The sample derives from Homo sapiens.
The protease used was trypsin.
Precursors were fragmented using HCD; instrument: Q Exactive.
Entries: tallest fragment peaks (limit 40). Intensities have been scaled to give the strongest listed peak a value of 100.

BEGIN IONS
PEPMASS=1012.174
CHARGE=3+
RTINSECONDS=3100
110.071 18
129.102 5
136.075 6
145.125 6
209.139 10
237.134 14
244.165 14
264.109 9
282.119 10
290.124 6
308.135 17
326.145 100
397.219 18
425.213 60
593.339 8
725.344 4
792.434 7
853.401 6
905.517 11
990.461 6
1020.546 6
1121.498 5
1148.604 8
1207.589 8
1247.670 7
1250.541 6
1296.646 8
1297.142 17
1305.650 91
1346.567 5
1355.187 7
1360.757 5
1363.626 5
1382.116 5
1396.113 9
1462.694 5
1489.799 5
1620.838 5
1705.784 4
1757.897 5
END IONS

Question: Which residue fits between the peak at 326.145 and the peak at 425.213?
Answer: The residue matching the gap of 99.068 is valine (V), residue mass 99.068.

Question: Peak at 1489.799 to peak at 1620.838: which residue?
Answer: The difference is 131.039, which corresponds to methionine (M), residue mass 131.040.

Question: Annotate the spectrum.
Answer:
593.339	y5
792.434	y7
905.517	y8
1020.546	y9
1148.604	y10
1247.670	y11
1360.757	y12
1489.799	y13
1620.838	y14
1757.897	y15
1207.589	y21++
1305.650	y23++
1355.187	y24++
326.145	b3
425.213	b4
129.102	y1-H2O
1296.646	y23-H2O++
1297.142	y23-NH3++
308.135	b3-H2O
397.219	a4
209.139	internal HV-CO
237.134	internal HV
110.071	immonium H

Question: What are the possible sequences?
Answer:
* STHVPVGEDQVQHMELVQDLAQGFNKK 99%

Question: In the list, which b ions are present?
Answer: b3 and b4.